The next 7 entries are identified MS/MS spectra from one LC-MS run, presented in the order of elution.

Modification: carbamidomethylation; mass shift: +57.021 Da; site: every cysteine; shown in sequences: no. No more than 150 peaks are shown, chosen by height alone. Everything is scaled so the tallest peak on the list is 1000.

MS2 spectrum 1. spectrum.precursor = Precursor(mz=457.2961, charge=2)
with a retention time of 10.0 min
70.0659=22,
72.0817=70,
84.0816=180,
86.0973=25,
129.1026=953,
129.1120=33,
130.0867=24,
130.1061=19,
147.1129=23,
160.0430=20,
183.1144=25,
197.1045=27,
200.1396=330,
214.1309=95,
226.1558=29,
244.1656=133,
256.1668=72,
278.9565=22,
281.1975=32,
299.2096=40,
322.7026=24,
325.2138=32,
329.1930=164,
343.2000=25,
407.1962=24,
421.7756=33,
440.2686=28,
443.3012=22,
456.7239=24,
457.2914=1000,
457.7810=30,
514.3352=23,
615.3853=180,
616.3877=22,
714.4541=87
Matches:
- AKVTAAKPK, 99%
Intensity explained: 58%; Observed mass: 912.578 Da
Fragment ions: 70.0659 [imm. P], 72.0817 [imm. V], 84.0816 [imm. K-17], 129.1026 [y(1)-18], 130.0867 [y(1)-17], 130.1061 [y(1)-18 M+1], 147.1129 [y(1)], 183.1144 [b(2)-17], 200.1396 [b(2)], 226.1558 [y(2)-18], 244.1656 [y(2)], 281.1975 [b(3)-18], 299.2096 [b(3)], 343.2000 [internal VTAA], 421.7756 [y(8)^2], 443.3012 [y(4)], 514.3352 [y(5)], 615.3853 [y(6)], 616.3877 [y(6) M+1], 714.4541 [y(7)]

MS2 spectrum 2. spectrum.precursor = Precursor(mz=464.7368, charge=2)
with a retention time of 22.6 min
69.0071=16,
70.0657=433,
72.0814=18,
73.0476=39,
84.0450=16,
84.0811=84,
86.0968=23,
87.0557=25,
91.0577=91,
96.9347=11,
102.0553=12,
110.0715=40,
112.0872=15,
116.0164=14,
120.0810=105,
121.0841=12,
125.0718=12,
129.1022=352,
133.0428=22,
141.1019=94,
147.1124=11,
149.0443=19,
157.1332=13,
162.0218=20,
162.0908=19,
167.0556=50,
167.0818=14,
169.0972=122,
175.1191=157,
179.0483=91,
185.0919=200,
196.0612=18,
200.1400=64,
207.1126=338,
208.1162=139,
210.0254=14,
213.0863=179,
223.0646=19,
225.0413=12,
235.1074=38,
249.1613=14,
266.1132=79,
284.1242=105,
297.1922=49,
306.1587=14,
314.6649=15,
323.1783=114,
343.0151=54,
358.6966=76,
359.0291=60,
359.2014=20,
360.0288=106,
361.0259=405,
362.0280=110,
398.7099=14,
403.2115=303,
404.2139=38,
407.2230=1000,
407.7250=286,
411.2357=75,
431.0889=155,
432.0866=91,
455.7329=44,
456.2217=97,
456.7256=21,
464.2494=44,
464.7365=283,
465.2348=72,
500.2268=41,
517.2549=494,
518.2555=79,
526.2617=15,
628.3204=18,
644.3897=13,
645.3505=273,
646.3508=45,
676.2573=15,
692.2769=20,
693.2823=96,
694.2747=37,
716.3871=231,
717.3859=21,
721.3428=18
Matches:
- DPAKNPMR, 99%
Intensity explained: 65%; Protein match: Large ribosomal subunit protein uL5 (RpL11, P46222); Observed mass: 927.459 Da
Fragment ions: 70.0657 [imm. P], 84.0811 [imm. K-17], 87.0557 [imm. N], 112.0872 [imm. R-17], 141.1019 [internal PA-28], 169.0972 [internal PA], 175.1191 [y(1)], 185.0919 [a(2)], 200.1400 [internal AK], 213.0863 [b(2)], 266.1132 [b(3)-18], 284.1242 [b(3)], 297.1922 [internal PAK], 306.1587 [y(2)], 314.6649 [y(5)-17^2], 323.1783 [y(5)^2], 358.6966 [y(6)^2], 359.2014 [y(6)^2 M+1], 398.7099 [y(7)-17^2], 403.2115 [y(3)], 404.2139 [y(3) M+1], 407.2230 [y(7)^2], 407.7250 [y(7)^2 M+1], 411.2357 [internal PAKN], 455.7329 [precursor-18^2], 456.2217 [precursor-17^2], 456.7256 [precursor-17^2 M+1], 464.7365 [precursor^2], 465.2348 [precursor^2 M+1], 500.2268 [y(4)-17], 517.2549 [y(4)], 518.2555 [y(4) M+1], 526.2617 [b(5)], 628.3204 [y(5)-17], 645.3505 [y(5)], 646.3508 [y(5) M+1], 716.3871 [y(6)], 717.3859 [y(6) M+1]

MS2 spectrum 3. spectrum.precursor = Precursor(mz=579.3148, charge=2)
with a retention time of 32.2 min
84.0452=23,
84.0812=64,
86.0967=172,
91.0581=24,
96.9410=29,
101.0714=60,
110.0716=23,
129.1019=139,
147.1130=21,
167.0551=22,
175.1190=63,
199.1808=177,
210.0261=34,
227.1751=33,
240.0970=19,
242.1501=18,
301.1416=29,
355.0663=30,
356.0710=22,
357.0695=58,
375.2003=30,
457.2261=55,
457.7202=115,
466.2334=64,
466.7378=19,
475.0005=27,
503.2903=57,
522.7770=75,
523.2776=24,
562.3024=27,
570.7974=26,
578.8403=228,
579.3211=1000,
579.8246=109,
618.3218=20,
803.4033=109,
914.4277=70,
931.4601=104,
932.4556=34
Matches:
- LLQNADKAER, 99%
Intensity explained: 78%; Observed mass: 1156.615 Da
Fragment ions: 84.0452 [imm. E-18], 84.0812 [imm. K-17], 86.0967 [imm. L/I], 101.0714 [imm. Q], 175.1190 [y(1)], 199.1808 [a(2)], 227.1751 [b(2)], 242.1501 [internal LQ], 375.2003 [y(3)], 457.2261 [y(8)-18^2], 457.7202 [y(8)-17^2], 466.2334 [y(8)^2], 466.7378 [y(8)^2 M+1], 503.2903 [y(4)], 522.7770 [y(9)^2], 523.2776 [y(9)^2 M+1], 570.7974 [precursor-17^2], 579.3211 [precursor^2], 579.8246 [precursor^2 M+1], 618.3218 [y(5)], 803.4033 [y(7)], 914.4277 [y(8)-17], 931.4601 [y(8)], 932.4556 [y(8) M+1]

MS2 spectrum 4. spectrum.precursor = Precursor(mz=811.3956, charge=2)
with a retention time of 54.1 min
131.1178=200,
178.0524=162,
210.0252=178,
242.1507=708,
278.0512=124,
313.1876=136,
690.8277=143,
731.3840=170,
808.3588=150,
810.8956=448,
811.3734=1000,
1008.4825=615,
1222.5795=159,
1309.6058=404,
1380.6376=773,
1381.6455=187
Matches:
- IQASDVSINCGKDSK, 90%
Intensity explained: 59%; Observed mass: 1620.777 Da
Fragment ions: 242.1507 [b(2)], 313.1876 [b(3)], 690.8277 [y(13)^2], 808.3588 [y(7)], 1008.4825 [y(9)], 1222.5795 [y(11)], 1309.6058 [y(12)], 1380.6376 [y(13)], 1381.6455 [y(13) M+1]

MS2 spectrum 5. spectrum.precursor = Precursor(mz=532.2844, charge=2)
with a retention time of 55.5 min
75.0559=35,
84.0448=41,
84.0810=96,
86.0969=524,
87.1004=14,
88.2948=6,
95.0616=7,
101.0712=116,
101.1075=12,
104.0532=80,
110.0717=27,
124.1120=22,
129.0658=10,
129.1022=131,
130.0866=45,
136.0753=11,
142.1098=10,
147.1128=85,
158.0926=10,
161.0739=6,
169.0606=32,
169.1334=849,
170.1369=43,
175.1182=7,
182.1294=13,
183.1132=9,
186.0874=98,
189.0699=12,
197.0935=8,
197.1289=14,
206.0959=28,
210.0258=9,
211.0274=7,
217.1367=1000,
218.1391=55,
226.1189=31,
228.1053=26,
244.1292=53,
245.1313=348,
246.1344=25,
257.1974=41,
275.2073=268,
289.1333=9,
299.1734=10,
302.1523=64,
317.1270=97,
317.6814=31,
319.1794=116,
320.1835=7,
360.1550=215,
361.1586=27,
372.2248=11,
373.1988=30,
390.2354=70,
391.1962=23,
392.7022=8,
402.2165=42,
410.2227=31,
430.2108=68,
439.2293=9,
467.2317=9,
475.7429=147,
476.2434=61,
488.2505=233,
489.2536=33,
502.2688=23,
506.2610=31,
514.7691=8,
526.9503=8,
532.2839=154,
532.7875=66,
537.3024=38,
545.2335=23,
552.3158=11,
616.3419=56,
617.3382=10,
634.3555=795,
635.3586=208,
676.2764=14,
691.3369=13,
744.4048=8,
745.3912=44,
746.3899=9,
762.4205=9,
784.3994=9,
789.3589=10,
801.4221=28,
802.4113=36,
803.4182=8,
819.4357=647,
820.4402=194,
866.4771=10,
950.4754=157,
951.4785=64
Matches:
- LMGQPFDKK, 99%
Intensity explained: 82%; Protein match: Troponin C, isoform 3 (TpnC73F, P47949); Observed mass: 1062.554 Da
Fragment ions: 84.0448 [imm. Q-17], 84.0810 [imm. K-17], 86.0969 [imm. L/I], 87.1004 [imm. L/I M+1], 101.0712 [imm. Q], 101.1075 [imm. K], 104.0532 [imm. M], 129.1022 [y(1)-18], 130.0866 [y(1)-17], 147.1128 [y(1)], 158.0926 [internal GQ-28], 161.0739 [internal MG-28], 186.0874 [internal GQ], 189.0699 [internal MG], 217.1367 [a(2)], 218.1391 [a(2) M+1], 226.1189 [internal QP], 244.1292 [internal DK], 245.1313 [b(2)], 246.1344 [b(2) M+1], 257.1974 [y(2)-18], 275.2073 [y(2)], 302.1523 [b(3)], 317.1270 [internal MGQ], 317.6814 [y(5)^2], 360.1550 [internal PFD], 361.1586 [internal PFD M+1], 372.2248 [y(3)-18], 373.1988 [y(6)-17^2], 390.2354 [y(3)], 391.1962 [internal FDK], 402.2165 [a(4)], 410.2227 [y(7)^2], 430.2108 [b(4)], 467.2317 [y(8)-17^2], 475.7429 [y(8)^2], 476.2434 [y(8)^2 M+1], 488.2505 [internal PFDK], 489.2536 [internal PFDK M+1], 532.2839 [precursor^2], 532.7875 [precursor^2 M+1], 537.3024 [y(4)], 616.3419 [y(5)-18], 634.3555 [y(5)], 635.3586 [y(5) M+1], 744.4048 [y(6)-18], 745.3912 [y(6)-17], 746.3899 [y(6)-17 M+1], 762.4205 [y(6)], 789.3589 [b(7)], 801.4221 [y(7)-18], 802.4113 [y(7)-17], 803.4182 [y(7)-17 M+1], 819.4357 [y(7)], 820.4402 [y(7) M+1], 950.4754 [y(8)], 951.4785 [y(8) M+1]

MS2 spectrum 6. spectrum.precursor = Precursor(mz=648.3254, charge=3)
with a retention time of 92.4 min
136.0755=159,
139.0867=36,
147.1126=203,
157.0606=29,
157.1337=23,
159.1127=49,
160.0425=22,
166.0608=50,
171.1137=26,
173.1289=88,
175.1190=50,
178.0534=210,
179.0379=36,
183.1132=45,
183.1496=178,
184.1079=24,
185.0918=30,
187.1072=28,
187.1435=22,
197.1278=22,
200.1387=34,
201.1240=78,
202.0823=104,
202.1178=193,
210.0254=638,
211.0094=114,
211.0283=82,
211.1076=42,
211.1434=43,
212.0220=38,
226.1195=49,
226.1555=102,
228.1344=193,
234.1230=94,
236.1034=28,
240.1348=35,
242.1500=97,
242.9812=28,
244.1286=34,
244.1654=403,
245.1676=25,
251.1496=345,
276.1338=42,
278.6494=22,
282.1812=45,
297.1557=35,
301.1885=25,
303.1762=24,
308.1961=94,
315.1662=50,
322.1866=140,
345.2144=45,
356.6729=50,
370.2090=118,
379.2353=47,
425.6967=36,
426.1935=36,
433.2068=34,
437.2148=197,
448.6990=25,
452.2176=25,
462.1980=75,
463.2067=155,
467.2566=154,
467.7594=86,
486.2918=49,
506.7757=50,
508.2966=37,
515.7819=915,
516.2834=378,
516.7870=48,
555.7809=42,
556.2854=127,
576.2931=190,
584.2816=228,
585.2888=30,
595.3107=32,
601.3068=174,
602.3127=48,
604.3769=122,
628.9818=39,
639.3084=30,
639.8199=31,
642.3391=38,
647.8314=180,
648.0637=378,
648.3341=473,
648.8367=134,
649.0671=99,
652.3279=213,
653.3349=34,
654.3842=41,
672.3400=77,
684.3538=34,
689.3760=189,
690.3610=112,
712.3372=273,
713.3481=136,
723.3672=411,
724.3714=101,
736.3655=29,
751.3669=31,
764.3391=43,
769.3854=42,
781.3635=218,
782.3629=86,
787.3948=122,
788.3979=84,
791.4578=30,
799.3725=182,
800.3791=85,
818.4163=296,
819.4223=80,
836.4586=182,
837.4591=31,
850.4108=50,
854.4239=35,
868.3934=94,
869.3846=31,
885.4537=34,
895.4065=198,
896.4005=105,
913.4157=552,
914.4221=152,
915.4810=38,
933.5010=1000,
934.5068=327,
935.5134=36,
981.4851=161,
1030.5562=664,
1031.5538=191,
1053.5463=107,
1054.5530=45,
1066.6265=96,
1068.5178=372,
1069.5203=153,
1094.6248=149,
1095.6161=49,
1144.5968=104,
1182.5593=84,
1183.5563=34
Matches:
- LHADFQSNPPIAGSYTPK, 99%
Intensity explained: 55%; Protein match: Staphylococcal nuclease domain-containing protein 1 (Tudor-SN, Q9W0S7); Observed mass: 1941.954 Da
Fragment ions: 136.0755 [imm. Y], 147.1126 [y(1)], 183.1496 [internal PI-28], 202.0823 [internal SN], 211.1434 [internal PI], 226.1555 [y(2)-18], 242.1500 [internal IAG], 244.1654 [y(2)], 245.1676 [y(2) M+1], 251.1496 [b(2)], 276.1338 [internal FQ], 282.1812 [internal PIA], 308.1961 [internal PPI], 322.1866 [b(3)], 345.2144 [y(3)], 356.6729 [b(6)^2], 379.2353 [internal PPIA], 437.2148 [b(4)], 448.6990 [b(8)-17^2], 462.1980 [internal ADFQ], 467.2566 [y(9)^2], 467.7594 [y(9)^2 M+1], 506.7757 [y(10)-18^2], 515.7819 [y(10)^2], 516.2834 [y(10)^2 M+1], 516.7870 [y(10)^2 M+2], 556.2854 [a(5)], 584.2816 [b(5)], 585.2888 [b(5) M+1], 595.3107 [y(5)], 652.3279 [y(6)], 653.3349 [y(6) M+1], 712.3372 [b(6)], 723.3672 [y(7)], 724.3714 [y(7) M+1], 781.3635 [b(7)-18], 782.3629 [b(7)-18 M+1], 799.3725 [b(7)], 800.3791 [b(7) M+1], 836.4586 [y(8)], 837.4591 [y(8) M+1], 850.4108 [b(16)^2], 895.4065 [b(8)-18], 913.4157 [b(8)], 914.4221 [b(8) M+1], 915.4810 [y(9)-18], 933.5010 [y(9)], 934.5068 [y(9) M+1], 935.5134 [y(9) M+2], 1030.5562 [y(10)], 1031.5538 [y(10) M+1], 1144.5968 [y(11)]

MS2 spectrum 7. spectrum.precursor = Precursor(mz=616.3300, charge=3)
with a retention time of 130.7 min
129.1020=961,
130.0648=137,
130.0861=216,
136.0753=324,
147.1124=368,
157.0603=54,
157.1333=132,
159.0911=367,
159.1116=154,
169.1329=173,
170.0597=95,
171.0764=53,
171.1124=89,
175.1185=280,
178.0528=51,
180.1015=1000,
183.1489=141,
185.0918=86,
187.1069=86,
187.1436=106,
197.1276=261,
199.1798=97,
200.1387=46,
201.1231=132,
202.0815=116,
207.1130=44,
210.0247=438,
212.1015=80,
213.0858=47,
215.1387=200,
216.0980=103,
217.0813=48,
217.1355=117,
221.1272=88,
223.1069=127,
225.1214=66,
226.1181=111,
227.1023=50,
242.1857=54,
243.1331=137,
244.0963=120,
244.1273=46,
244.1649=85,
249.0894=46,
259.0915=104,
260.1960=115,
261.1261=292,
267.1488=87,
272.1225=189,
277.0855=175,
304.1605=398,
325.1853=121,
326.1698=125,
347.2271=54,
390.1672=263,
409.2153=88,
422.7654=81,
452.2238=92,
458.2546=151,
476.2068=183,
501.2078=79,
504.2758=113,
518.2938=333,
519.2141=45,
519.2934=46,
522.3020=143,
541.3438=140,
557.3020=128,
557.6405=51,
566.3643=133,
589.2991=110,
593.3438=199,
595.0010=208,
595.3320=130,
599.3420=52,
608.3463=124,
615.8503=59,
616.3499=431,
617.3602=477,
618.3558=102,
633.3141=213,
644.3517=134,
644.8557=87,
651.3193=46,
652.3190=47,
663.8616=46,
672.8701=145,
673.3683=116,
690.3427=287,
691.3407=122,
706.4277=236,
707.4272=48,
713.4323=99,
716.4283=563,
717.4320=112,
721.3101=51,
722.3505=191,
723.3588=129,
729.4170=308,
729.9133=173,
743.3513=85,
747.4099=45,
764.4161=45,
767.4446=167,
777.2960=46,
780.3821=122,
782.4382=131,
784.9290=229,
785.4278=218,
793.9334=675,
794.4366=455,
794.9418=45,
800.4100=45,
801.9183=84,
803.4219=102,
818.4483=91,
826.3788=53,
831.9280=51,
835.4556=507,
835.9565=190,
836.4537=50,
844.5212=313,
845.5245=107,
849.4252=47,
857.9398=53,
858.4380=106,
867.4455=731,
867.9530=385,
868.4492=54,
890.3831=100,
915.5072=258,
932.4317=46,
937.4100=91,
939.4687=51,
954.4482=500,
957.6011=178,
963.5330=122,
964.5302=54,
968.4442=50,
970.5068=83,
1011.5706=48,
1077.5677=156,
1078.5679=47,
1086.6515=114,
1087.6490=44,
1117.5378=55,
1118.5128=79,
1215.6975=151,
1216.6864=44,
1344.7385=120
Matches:
- IM[Oxidation]ELEEELKVVGNSLK, 99%
Intensity explained: 42%; Protein match: Tropomyosin-2 (Tm2, P09491); Observed mass: 1845.968 Da
Fragment ions: 129.1020 [y(1)-18], 130.0861 [y(1)-17], 147.1124 [y(1)], 197.1276 [b(2)-64], 242.1857 [y(2)-18], 260.1960 [y(2)], 261.1261 [b(2)], 326.1698 [b(3)-64], 347.2271 [y(3)], 390.1672 [b(3)], 422.7654 [y(8)^2], 518.2938 [y(5)], 519.2141 [internal M[Oxidation]ELE], 519.2934 [y(5) M+1], 595.0010 [precursor-64^3], 595.3320 [precursor-64^3 M+1], 599.3420 [y(6)-18], 608.3463 [y(11)^2], 663.8616 [y(12)-18^2], 672.8701 [y(12)^2], 673.3683 [y(12)^2 M+1], 716.4283 [y(7)], 717.4320 [y(7) M+1], 729.4170 [y(13)^2], 729.9133 [y(13)^2 M+1], 784.9290 [y(14)-18^2], 785.4278 [y(14)-18^2 M+1], 793.9334 [y(14)^2], 794.4366 [y(14)^2 M+1], 794.9418 [y(14)^2 M+2], 826.3788 [b(7)-64], 835.4556 [y(15)-64^2], 835.9565 [y(15)-64^2 M+1], 836.4537 [y(15)-64^2 M+2], 844.5212 [y(8)], 845.5245 [y(8) M+1], 858.4380 [y(15)-18^2], 867.4455 [y(15)^2], 867.9530 [y(15)^2 M+1], 868.4492 [y(15)^2 M+2], 890.3831 [b(7)], 939.4687 [b(8)-64], 957.6011 [y(9)], 1086.6515 [y(10)], 1087.6490 [y(10) M+1], 1215.6975 [y(11)], 1344.7385 [y(12)]

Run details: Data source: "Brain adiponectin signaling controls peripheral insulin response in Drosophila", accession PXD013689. The analysed material came from Drosophila melanogaster. Sample conditions: material: whole larvae lysate; extract: anti-Myc immunoprecipitation. Proteins were proteolysed with trypsin. The peptides were measured on Q Exactive.